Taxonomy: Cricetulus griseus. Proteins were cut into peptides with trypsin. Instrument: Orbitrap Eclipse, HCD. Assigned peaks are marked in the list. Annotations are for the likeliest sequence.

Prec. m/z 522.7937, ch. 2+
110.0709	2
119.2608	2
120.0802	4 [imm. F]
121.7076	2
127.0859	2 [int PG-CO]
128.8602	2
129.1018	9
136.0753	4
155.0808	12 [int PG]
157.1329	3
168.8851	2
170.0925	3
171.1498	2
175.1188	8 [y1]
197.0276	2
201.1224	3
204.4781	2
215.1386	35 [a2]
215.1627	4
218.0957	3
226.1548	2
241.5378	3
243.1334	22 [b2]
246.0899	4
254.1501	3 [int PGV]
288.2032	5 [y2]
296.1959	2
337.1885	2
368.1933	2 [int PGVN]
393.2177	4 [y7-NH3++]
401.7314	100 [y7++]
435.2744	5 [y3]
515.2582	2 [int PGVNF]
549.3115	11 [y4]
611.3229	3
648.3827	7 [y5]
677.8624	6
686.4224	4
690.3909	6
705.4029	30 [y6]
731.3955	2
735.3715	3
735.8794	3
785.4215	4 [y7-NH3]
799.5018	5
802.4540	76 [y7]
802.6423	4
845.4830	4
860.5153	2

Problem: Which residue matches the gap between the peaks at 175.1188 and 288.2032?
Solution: The gap amounts to 113.0844; the matching residue is leucine or isoleucine (L/I) at residue mass 113.0841.

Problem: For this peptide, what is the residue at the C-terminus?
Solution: The residue is arginine (R).

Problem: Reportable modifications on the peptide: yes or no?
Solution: No modification to report.

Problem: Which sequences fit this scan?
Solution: IEPGVNFLR 99%

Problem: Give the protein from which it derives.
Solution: Lectin, mannose-binding 2 (Lman2, G3H177), residues 292 to 300.